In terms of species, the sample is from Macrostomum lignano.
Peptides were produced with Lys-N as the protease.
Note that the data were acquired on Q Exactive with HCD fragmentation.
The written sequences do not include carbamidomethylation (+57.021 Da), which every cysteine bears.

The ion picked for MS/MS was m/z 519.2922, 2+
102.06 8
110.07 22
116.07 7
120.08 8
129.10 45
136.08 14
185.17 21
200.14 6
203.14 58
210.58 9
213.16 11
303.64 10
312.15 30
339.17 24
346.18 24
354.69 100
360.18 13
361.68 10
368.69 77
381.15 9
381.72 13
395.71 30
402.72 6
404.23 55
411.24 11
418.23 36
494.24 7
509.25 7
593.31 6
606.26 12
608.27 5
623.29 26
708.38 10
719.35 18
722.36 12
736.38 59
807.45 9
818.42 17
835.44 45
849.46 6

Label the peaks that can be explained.
203.14	y2
509.25	b4
623.29	b5
312.15	b5 2+
736.38	b6
368.69	b6 2+
835.44	b7
418.23	b7 2+
606.26	b5-NH3
303.64	b5-NH3 2+
719.35	b6-NH3
360.18	b6-NH3 2+
818.42	b7-NH3
708.38	a6
807.45	a7
185.17	internal IV-CO
213.16	internal IV
381.15	internal NHE
494.24	internal HENI
102.06	immonium E
110.07	immonium H

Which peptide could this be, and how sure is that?
KNHENIVIA [99%]

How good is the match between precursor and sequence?
Compared with the calculated m/z (519.2905), the error amounts to +3.2 ppm.